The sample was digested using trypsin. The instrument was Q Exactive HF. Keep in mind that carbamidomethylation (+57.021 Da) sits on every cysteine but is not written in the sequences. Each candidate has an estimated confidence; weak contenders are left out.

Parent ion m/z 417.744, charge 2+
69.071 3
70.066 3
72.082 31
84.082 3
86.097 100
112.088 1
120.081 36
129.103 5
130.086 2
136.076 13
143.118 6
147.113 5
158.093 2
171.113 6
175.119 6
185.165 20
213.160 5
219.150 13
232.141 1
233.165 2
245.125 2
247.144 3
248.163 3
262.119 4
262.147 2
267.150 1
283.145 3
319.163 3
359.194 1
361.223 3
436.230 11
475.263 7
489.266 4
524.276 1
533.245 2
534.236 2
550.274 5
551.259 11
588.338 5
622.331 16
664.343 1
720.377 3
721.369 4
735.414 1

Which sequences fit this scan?
VLFNVSR
ID confidence: 0.99

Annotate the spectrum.
72.082 = imm(V), 86.097 = imm(L/I), 112.088 = imm(R-NH3), 120.081 = imm(F), 158.093 = y1-NH3, 175.119 = y1, 185.165 = a2, 213.160 = b2, 245.125 = y2-NH3, 262.119 = FN internal, 361.223 = y3, 475.263 = y4, 622.331 = y5, 735.414 = y6

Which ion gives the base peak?
The identity of the m/z 86.097 peak is imm(L/I): the immonium ion of leucine or isoleucine.

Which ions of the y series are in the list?
y1, y3, y4, y5 and y6.